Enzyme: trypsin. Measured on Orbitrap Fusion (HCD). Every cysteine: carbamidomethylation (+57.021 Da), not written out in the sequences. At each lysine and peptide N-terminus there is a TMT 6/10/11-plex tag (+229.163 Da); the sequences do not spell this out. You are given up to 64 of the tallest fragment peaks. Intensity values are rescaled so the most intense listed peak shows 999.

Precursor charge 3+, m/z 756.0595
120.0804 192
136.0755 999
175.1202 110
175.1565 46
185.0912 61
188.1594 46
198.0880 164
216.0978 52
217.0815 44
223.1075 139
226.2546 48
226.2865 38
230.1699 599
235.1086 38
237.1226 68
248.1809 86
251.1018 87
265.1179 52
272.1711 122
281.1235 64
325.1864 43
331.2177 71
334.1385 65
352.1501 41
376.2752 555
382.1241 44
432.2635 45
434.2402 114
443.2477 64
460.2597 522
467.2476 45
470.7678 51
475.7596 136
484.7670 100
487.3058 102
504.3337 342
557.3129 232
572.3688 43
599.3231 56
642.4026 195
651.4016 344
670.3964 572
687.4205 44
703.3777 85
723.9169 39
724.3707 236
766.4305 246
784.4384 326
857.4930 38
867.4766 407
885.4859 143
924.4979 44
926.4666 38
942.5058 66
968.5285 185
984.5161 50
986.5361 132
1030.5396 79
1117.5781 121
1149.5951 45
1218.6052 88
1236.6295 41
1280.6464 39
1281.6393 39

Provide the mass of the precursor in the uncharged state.
Applying (m/z − 1.00728) × 3 yields 2265.157 Da.

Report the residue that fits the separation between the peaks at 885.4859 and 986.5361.
That is a gap of 101.0502, so it matches threonine (T) (residue mass 101.0477).

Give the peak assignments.
376.2752 (y1+ +K), 504.3337 (y2+ +Q), 651.4016 (y3+ +F), 766.4305 (y4+ +D), 867.4766 (y5+ +T), 434.2402 (y5++), 1030.5396 (y6+ +Y), 1117.5781 (y7+ +S), 331.2177 (b1+ +T), 460.2597 (b2+ +E), 557.3129 (b3+ +P), 670.3964 (b4+ +I), 784.4384 (b5+ +N), 885.4859 (b6+ +T), 986.5361 (b7+ +T), 1149.5951 (b8+ +Y), 1236.6295 (b9+ +S), 487.3058 (y2-NH3+), 968.5285 (b7-H2O+), 432.2635 (a2+), 642.4026 (a4+), 857.4930 (a6+), 198.0880 (int. NT-H2O), 216.0978 (int. NT), 217.0815 (int. TD), 223.1075 (int. YS-CO), 237.1226 (int. TY-CO), 251.1018 (int. YS), 265.1179 (int. TY), 325.1864 (int. PIN), 334.1385 (int. TYS-H2O), 352.1501 (int. TYS), 120.0804 (imm(F)), 136.0755 (imm(Y)), 230.1699 (cleaved tag)

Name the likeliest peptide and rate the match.
TEPINTTYSYTDFQK
Match confidence: secure, 99%